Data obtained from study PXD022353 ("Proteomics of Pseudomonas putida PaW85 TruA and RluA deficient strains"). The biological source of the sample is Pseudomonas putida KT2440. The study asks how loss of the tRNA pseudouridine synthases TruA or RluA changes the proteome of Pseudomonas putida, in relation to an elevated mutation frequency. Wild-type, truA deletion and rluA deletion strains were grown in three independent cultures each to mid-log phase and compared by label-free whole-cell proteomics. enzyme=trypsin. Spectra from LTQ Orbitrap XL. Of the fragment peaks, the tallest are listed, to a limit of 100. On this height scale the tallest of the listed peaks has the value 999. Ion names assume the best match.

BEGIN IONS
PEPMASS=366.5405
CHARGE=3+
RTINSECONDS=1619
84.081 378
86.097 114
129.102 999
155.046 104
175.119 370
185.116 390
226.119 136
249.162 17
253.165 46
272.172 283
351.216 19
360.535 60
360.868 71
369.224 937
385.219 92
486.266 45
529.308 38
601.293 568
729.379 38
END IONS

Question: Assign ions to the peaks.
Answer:
y1 +R	175.119
y2 +P	272.172
y3 +P	369.224
y3^2	185.116
y4^2 +K	249.162
b3 +LRD	385.219
b4 +T	486.266
b5 +D	601.293
b6 +K	729.379
y3-18	351.216
b2-17	253.165
prec-18^3	360.535
prec-17^3	360.868
immonium K-17	84.081
immonium L/I	86.097

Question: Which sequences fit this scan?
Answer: LRDTDKPPR [confident, 99%]

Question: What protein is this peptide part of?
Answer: DNA-binding response regulator (gltR-II, Q88P41), residues 213 to 221.

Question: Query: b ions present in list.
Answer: b3, b4, b5 and b6.